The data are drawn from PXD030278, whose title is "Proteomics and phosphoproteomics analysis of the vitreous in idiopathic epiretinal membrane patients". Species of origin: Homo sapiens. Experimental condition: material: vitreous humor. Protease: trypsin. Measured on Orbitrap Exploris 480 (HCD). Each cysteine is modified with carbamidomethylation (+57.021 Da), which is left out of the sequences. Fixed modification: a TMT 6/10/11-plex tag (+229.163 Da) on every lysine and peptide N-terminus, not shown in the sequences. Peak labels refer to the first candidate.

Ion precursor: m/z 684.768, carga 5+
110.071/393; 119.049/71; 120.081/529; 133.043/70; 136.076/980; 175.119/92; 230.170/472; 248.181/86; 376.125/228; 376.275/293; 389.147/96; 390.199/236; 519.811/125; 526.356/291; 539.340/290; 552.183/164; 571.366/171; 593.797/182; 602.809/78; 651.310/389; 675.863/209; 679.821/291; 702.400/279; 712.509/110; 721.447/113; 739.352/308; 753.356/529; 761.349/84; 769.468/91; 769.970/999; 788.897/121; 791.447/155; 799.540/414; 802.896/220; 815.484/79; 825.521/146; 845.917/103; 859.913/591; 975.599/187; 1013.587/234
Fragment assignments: y_1 +K at 376.275 | y_2 +Y at 539.340 | y_3 +Y at 702.400 | y_4 +L at 815.484 | y_6 +PT at 1013.587 | y_8++ +AK at 721.447 | y_9++ +P at 769.970 | b_1 +C at 390.199 | b_8++ at 593.797 | b_9++ +N(deam) at 651.310 | b_10++ +G at 679.821 | b_11++ +F at 753.356 | b_12++ +V at 802.896 | b_13++ +N at 859.913 | internal-PAK at 526.356 | imm F at 120.081 | imm C(cam) at 133.043 | imm Y at 136.076 | tag ion at 230.170
Peptide candidates:
1. CPFPSRPDN(deam)GFVNYPAKPTLYYK: confident
Modifications: deamidation on N9
Monoisotopic mass: 3418.7993 Da
Bonds covered: 14 of 22
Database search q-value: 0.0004
Species: Homo sapiens